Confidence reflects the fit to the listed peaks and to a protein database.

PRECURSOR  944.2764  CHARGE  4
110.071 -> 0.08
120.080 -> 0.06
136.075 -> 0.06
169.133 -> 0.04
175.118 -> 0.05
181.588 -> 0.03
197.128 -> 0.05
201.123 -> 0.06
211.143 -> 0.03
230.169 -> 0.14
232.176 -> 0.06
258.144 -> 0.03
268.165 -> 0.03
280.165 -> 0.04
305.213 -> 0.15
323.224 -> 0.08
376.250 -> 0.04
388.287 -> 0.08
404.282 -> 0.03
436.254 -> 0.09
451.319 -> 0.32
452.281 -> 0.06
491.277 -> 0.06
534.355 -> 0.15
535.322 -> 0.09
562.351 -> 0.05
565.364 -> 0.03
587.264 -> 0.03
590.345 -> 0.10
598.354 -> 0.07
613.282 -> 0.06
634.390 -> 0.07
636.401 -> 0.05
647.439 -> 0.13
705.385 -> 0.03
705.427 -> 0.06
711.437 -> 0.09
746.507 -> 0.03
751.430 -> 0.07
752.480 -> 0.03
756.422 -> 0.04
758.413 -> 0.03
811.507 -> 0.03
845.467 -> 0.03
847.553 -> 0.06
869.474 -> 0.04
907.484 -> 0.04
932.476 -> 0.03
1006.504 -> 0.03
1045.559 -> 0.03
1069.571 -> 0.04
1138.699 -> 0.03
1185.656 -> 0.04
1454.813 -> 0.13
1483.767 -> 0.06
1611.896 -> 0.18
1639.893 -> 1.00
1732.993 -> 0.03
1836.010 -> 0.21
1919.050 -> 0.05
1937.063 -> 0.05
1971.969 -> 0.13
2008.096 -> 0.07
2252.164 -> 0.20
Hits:
* (tmtpro)-MVVASDK(tmtpro)DGQPVTAEDLGVTGALTVLM(ox)K(tmtpro) | 99%
Calculated mass: 3773.0776 Da | Error: -0.3 ppm | Cleavages seen: 15 of 27 | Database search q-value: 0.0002 | Residues whose order the peaks leave open: S5-D6, K7-D8, P11-V12, E15-D16, L17-V25
Annotation: y1 at 451.319; y2 at 598.354; y3 at 711.437; b1 at 436.254; b2 at 535.322; b3 at 634.390; b4 at 705.427; b6 at 907.484; b8 at 1454.813; b9^2+ at 756.422; b10 at 1639.893; b12 at 1836.010; b13 at 1937.063; b14 at 2008.096; b16 at 2252.164; y2-CH4SO at 534.355; y3-CH4SO at 647.439; y4-CH4SO at 746.507; y5-CH4SO at 847.553; b13-H2O at 1919.050; a10 at 1611.896; int PV-CO at 169.133; int PV at 197.128; int VT at 201.123; int VAS at 258.144; int PVTAED at 613.282; whole tag at 305.213

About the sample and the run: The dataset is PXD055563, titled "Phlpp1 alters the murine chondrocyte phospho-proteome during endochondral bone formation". Sample origin: Mus musculus. Sample conditions: material: chondrocytes; extract: total protein (unenriched); fraction: 10. Digest: trypsin. The mass spectrometer used for acquisition was Orbitrap Fusion Lumos.